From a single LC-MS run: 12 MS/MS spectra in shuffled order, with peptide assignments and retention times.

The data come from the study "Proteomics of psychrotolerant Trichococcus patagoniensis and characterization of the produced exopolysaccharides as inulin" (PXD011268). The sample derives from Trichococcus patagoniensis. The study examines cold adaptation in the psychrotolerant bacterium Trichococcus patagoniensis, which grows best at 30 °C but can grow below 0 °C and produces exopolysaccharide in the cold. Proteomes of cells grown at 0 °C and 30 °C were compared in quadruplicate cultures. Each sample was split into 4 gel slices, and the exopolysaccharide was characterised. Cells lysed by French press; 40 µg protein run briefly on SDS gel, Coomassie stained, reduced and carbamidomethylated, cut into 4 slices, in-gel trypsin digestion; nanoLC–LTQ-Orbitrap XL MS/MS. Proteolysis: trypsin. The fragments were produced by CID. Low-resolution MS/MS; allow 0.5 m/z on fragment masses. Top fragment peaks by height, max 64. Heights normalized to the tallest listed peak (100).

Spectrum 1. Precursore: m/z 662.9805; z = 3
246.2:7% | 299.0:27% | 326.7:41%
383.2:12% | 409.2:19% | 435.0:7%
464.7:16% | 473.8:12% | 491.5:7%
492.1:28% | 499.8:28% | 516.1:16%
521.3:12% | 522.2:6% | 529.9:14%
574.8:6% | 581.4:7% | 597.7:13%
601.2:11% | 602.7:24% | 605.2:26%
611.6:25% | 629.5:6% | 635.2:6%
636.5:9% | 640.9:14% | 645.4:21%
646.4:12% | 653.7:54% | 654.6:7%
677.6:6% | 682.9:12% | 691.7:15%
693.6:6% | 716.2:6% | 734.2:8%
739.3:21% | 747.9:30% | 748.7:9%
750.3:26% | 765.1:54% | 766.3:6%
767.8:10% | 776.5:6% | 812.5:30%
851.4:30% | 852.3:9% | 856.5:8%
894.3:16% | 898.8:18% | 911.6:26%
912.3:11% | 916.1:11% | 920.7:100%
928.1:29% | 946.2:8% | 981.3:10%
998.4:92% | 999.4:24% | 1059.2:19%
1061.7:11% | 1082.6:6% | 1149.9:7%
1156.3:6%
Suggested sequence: TKEELTEDLYC[Carbamidomethyl]IGC[Carbamidomethyl]GAK
Reliability: 99%
Annotated peaks:
* 435.0 = y4
* 492.1 = y5
* 605.2 = y6
* 765.1 = y7
* 383.2 = y7++
* 928.1 = y8
* 1156.3 = y10
* 693.6 = y12++
* 750.3 = y13++
* 629.5 = y16+++
* 601.2 = b5
* 946.2 = b8
* 473.8 = b8++
* 1059.2 = b9
* 611.6 = b10++
* 691.7 = b11++
* 747.9 = b12++
* 920.7 = b16++
* 602.7 = b10-H2O++
* 739.3 = b12-H2O++
* 767.8 = b13-H2O++
* 464.7 = y8++ or b8-H2O++
* 521.3 = y9++ or b9-H2O++
* 766.3 = y7 13C
RT (min): 31.7

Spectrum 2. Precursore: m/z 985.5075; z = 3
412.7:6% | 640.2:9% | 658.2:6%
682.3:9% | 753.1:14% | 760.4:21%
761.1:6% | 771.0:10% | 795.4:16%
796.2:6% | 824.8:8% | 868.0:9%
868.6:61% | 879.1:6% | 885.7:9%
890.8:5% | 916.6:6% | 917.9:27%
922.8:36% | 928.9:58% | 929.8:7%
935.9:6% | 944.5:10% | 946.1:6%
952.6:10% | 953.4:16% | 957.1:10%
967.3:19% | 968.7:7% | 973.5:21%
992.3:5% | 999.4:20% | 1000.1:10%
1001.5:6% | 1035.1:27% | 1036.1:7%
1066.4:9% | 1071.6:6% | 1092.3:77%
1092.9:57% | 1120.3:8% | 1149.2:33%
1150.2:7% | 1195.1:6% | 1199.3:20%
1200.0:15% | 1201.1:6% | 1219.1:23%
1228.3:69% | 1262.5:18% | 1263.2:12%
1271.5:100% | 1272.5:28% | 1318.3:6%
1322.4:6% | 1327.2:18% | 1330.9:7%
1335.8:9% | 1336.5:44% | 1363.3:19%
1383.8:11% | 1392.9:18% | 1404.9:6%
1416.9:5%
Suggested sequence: VALESGTIDAYVSERPEAISASAANSAFK
Reliability: 99%
Annotated peaks:
* 795.4 = y8
* 953.4 = y10
* 1066.4 = y11
* 682.3 = y14++
* 760.4 = y15++
* 824.8 = y16++
* 868.6 = y17++
* 917.9 = y18++
* 999.4 = y19++
* 1035.1 = y20++
* 1092.3 = y21++
* 1149.2 = y22++
* 1200.0 = y23++
* 1228.3 = y24++
* 1271.5 = y25++
* 1336.5 = y26++
* 1392.9 = y27++
* 928.9 = y27+++
* 952.6 = y28+++
* 658.2 = b7
* 1120.3 = b11
* 1001.5 = b19++
* 1195.1 = b24++
* 1404.9 = b28++
* 1219.1 = y24-H2O++
* 1327.2 = y26-H2O++
* 1383.8 = y27-H2O++
* 640.2 = b7-H2O
* 935.9 = b18-H2O++
* 1071.6 = b21-H2O++
* 796.2 = y8 13C
RT (min): 36.8

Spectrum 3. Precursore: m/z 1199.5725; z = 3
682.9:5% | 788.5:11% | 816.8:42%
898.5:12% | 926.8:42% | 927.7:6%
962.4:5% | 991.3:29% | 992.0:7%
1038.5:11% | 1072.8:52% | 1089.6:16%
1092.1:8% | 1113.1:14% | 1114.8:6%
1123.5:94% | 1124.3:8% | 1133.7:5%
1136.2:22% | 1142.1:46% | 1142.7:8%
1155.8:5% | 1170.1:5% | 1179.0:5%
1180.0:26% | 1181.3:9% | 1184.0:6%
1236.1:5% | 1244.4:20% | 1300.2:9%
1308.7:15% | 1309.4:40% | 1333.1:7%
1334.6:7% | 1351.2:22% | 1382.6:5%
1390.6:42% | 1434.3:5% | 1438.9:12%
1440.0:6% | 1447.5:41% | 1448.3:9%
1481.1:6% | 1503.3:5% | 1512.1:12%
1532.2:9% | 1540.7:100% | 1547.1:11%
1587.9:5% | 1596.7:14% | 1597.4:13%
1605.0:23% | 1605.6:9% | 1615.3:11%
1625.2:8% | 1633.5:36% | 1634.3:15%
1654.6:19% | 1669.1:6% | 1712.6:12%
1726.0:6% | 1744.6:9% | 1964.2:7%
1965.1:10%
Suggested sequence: ATSAGEGENYEEITYEGYGPNGVAVLVHALTDNR
Reliability: 99%
Annotated peaks:
* 1038.5 = y9
* 682.9 = y13++
* 788.5 = y15++
* 816.8 = y16++
* 898.5 = y17++
* 926.8 = y18++
* 991.3 = y19++
* 1072.8 = y20++
* 1123.5 = y21++
* 1180.0 = y22++
* 1244.4 = y23++
* 1309.4 = y24++
* 1390.6 = y25++
* 1447.5 = y26++
* 1512.1 = y27++
* 1540.7 = y28++
* 1605.0 = y29++
* 1633.5 = y30++
* 1089.6 = y30+++
* 1744.6 = b16
* 1547.1 = b30++
* 1597.4 = b31++
* 1654.6 = b32++
* 1114.8 = y21-H2O++
* 1300.2 = y24-H2O++
* 1438.9 = y26-H2O++
* 1503.3 = y27-H2O++
* 962.4 = b10-H2O
* 1334.6 = b13-NH3
* 1481.1 = b29-H2O++
* 1965.1 = y19-NH3 or b18
RT (min): 53.9

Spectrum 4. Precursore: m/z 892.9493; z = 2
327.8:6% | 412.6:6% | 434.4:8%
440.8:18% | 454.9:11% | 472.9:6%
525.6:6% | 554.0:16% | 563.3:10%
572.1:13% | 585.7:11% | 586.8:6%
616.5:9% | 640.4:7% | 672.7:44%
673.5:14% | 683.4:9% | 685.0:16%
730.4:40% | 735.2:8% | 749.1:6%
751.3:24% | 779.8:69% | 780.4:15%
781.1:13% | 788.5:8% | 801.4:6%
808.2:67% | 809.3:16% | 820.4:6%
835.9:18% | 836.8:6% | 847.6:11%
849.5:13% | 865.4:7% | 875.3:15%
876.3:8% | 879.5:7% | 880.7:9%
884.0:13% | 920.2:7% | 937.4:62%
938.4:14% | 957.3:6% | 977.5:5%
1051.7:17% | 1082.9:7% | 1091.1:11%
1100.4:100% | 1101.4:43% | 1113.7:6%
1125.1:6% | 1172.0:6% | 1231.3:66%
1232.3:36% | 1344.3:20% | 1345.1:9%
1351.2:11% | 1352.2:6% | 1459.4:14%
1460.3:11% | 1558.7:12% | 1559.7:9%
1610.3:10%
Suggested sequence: LIVDLMYEGGMEKMR
Reliability: 99%
Annotated peaks:
* 563.3 = y4
* 751.3 = y6
* 808.2 = y7
* 937.4 = y8
* 1100.4 = y9
* 1231.3 = y10
* 616.5 = y10++
* 1344.3 = y11
* 672.7 = y11++
* 1459.4 = y12
* 730.4 = y12++
* 1558.7 = y13
* 779.8 = y13++
* 554.0 = b5
* 685.0 = b6
* 977.5 = b8
* 1091.1 = b10
* 1351.2 = b12
* 920.2 = y8-NH3
* 884.0 = prec-H2O++
* 809.3 = y7 13C
* 938.4 = y8 13C
* 1101.4 = y9 13C
* 1232.3 = y10 13C
* 1345.1 = y11 13C
* 1352.2 = b12 13C
* 1460.3 = y12 13C
* 1559.7 = y13 13C
RT (min): 40.8

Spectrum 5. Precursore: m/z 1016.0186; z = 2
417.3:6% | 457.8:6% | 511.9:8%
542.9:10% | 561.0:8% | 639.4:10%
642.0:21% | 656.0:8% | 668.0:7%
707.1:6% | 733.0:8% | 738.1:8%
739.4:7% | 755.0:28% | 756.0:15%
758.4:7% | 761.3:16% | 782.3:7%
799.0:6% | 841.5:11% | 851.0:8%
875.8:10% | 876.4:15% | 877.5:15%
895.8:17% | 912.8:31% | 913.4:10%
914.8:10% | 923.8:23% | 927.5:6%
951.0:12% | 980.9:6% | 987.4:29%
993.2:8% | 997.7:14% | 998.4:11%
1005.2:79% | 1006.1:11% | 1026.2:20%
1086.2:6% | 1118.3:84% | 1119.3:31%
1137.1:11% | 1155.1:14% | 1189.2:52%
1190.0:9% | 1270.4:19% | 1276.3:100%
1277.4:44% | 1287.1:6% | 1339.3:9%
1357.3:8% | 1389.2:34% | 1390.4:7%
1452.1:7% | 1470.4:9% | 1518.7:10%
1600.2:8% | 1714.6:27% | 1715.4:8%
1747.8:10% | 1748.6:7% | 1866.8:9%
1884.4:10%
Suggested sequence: IAVNDELSAIEDSIEDGLK
Reliability: 99%
Annotated peaks:
* 561.0 = y5
* 761.3 = y7
* 876.4 = y8
* 1005.2 = y9
* 1118.3 = y10
* 1189.2 = y11
* 1276.3 = y12
* 1389.2 = y13
* 1518.7 = y14
* 923.8 = y17++
* 642.0 = b6
* 755.0 = b7
* 1026.2 = b10
* 1155.1 = b11
* 1270.4 = b12
* 1357.3 = b13
* 1470.4 = b14
* 1714.6 = b16
* 542.9 = y5-H2O
* 656.0 = y6-H2O
* 914.8 = y17-H2O++
* 738.1 = b7-NH3
* 1339.3 = b13-H2O
* 1866.8 = b18-H2O
* 756.0 = b7 13C
* 1006.1 = y9 13C
* 1119.3 = y10 13C
* 1277.4 = y12 13C
* 1390.4 = y13 13C
RT (min): 55.2

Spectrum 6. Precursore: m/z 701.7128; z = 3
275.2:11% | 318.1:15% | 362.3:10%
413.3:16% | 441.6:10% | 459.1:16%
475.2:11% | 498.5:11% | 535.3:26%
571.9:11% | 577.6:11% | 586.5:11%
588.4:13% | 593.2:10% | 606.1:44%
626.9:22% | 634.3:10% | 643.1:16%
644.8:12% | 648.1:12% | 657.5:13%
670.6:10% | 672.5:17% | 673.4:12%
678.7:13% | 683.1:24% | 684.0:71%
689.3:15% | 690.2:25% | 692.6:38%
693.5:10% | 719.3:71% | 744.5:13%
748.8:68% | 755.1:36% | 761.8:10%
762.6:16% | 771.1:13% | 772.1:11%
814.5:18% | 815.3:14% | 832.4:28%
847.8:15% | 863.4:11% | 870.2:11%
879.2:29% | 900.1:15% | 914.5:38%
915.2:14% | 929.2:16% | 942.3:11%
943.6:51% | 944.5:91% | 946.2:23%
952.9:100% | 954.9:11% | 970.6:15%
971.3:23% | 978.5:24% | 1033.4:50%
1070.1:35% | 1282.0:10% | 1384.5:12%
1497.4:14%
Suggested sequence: VVTATEAVEAVSNILMEAGAK
Reliability: 99%
Annotated peaks:
* 475.2 = y5
* 606.1 = y6
* 719.3 = y7
* 832.4 = y8
* 1033.4 = y10
* 952.9 = y19++
* 971.3 = b10
* 1384.5 = b14
* 692.6 = b14++
* 943.6 = b19++
* 593.2 = y12-H2O++
* 684.0 = b14-H2O++
RT (min): 57.3

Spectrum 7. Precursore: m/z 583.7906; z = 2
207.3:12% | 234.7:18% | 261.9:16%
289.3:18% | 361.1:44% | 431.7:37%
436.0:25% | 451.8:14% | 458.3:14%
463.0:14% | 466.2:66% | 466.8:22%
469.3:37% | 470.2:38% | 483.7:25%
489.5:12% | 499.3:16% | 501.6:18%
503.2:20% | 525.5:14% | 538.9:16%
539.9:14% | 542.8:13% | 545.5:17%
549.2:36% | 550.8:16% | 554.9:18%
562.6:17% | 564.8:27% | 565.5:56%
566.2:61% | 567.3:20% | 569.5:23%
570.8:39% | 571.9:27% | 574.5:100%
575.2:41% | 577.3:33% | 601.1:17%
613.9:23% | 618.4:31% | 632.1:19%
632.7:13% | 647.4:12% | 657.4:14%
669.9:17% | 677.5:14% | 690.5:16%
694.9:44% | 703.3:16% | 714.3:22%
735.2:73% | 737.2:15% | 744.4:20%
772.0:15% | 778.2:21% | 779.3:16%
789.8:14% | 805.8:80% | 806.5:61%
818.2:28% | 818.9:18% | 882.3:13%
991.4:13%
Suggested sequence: M[Oxidation]NVASVIM[Oxidation]NR
Reliability: 99%
Annotated peaks:
* 436.0 = y3
* 549.2 = y4
* 735.2 = y6
* 806.5 = y7
* 261.9 = b2
* 361.1 = b3
* 618.4 = b6
* 601.1 = b6-NH3
* 714.3 = b7-NH3
* 574.5 = prec-H2O++
RT (min): 20.4

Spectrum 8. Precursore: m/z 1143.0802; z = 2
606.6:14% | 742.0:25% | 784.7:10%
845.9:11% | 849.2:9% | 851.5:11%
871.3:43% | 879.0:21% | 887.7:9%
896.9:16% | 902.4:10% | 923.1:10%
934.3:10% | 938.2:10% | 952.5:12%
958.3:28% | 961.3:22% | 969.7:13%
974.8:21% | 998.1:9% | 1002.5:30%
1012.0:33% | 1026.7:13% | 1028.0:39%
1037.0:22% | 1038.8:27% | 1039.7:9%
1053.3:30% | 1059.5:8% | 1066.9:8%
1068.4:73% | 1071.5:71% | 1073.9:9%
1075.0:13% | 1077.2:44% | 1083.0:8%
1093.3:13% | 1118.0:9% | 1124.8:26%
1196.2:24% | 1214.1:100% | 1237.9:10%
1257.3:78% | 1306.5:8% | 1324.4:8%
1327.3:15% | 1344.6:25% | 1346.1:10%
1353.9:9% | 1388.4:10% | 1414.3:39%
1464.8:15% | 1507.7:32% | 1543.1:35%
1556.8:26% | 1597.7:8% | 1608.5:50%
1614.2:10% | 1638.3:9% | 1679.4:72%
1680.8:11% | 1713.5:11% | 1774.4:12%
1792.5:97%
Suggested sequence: LTNKDVAESIGESYTAIETML
Reliability: 90%
Annotated peaks:
* 1214.1 = y11
* 1327.3 = y12
* 1414.3 = y13
* 1713.5 = y16
* 742.0 = b7
* 871.3 = b8
* 958.3 = b9
* 1071.5 = b10
* 1257.3 = b12
* 1344.6 = b13
* 1507.7 = b14
* 1608.5 = b15
* 1679.4 = b16
* 1792.5 = b17
* 896.9 = b17++
* 961.3 = b18++
* 1012.0 = b19++
* 923.1 = y8-H2O
* 1196.2 = y11-H2O
* 1053.3 = b10-H2O
* 1077.2 = b20++ or y20-H2O++
RT (min): 55.4

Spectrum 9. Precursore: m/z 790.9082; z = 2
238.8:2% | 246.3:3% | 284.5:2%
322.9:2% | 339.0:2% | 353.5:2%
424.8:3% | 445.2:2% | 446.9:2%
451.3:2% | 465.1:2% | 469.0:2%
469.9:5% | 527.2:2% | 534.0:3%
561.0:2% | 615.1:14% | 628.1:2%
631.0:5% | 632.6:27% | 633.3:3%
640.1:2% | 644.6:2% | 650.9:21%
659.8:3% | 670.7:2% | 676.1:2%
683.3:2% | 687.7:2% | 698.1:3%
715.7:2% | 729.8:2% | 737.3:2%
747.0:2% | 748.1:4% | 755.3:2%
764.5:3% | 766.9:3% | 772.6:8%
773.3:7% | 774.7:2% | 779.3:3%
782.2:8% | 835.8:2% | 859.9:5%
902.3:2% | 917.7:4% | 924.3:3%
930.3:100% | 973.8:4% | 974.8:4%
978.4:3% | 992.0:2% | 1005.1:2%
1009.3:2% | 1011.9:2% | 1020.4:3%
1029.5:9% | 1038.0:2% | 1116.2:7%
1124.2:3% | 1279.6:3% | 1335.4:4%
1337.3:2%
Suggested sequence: STLYSVPDC[Carbamidomethyl]QAIVK
Reliability: 99%
Annotated peaks:
* 930.3 = y8
* 1029.5 = y9
* 1279.6 = y11
* 465.1 = b4
* 650.9 = b6
* 748.1 = b7
* 1335.4 = b12
* 534.0 = b5-H2O
* 633.3 = b6-H2O
RT (min): 28.9

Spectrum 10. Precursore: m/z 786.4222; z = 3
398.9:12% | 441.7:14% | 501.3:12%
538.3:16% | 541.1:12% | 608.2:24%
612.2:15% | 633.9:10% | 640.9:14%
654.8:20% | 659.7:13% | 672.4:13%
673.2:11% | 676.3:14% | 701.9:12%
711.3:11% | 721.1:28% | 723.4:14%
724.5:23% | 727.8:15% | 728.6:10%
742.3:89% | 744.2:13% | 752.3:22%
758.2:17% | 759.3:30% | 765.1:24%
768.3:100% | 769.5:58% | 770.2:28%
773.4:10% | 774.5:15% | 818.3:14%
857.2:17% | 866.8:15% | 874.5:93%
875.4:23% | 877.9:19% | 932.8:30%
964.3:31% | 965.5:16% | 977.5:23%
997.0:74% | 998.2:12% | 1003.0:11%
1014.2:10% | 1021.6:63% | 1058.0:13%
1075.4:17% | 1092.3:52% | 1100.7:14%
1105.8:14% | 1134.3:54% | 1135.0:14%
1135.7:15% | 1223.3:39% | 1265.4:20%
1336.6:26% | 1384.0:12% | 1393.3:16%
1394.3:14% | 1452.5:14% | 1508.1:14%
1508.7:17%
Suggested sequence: RVALYGVDFLMQDKLNEFAK
Reliability: 99%
Annotated peaks:
* 608.2 = y5
* 721.1 = y6
* 964.3 = y8
* 1092.3 = y9
* 1223.3 = y10
* 612.2 = y10++
* 1336.6 = y11
* 742.3 = y12++
* 877.9 = y15++
* 759.3 = b7
* 874.5 = b8
* 1134.3 = b10
* 1265.4 = b11
* 1508.7 = b13
* 932.8 = b16++
* 997.0 = b17++
* 1105.8 = b19++
* 1075.4 = y9-NH3
* 857.2 = b8-NH3
RT (min): 45.2

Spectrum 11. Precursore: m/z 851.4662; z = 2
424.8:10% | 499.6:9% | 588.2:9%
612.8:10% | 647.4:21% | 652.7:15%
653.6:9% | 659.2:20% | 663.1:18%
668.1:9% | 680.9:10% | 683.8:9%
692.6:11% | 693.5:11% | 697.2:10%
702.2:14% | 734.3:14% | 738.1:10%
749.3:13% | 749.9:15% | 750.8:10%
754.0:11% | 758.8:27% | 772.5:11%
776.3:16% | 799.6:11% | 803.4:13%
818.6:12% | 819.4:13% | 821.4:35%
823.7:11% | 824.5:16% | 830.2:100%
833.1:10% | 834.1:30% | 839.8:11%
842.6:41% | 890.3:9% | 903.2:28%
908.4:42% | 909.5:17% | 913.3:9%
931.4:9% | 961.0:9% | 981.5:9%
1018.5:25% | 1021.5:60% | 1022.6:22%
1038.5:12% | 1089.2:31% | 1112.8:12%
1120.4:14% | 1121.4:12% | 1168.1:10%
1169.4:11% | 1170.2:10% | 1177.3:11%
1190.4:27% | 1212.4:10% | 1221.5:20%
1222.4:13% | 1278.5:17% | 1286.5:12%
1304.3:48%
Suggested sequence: GFLYTVLSSSGSISKR
Reliability: 99%
Annotated peaks:
* 647.4 = y6
* 734.3 = y7
* 821.4 = y8
* 908.4 = y9
* 1021.5 = y10
* 1120.4 = y11
* 1221.5 = y12
* 803.4 = y8-H2O
* 776.3 = b7-H2O
* 842.6 = prec-H2O++
* 909.5 = y9 13C
* 1022.6 = y10 13C
* 1121.4 = y11 13C
* 1222.4 = y12 13C
RT (min): 39.7

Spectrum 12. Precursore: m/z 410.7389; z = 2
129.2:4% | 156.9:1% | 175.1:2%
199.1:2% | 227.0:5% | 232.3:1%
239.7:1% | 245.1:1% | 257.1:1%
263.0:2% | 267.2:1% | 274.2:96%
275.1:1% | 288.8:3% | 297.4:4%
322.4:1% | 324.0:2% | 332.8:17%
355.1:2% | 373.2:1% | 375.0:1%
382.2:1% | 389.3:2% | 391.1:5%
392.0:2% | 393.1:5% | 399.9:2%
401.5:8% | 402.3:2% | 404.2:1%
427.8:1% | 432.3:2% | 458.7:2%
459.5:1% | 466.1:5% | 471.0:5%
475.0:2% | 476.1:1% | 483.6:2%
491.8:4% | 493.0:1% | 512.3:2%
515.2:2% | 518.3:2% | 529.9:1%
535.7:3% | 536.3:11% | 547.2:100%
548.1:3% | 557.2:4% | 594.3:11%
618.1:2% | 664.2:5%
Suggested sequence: GVKFDVR
Reliability: 99%
Annotated peaks:
* 175.1 = y1
* 274.2 = y2
* 389.3 = y3
* 536.3 = y4
* 332.8 = y5++
* 547.2 = b5
* 548.1 = b5 13C
RT (min): 17.7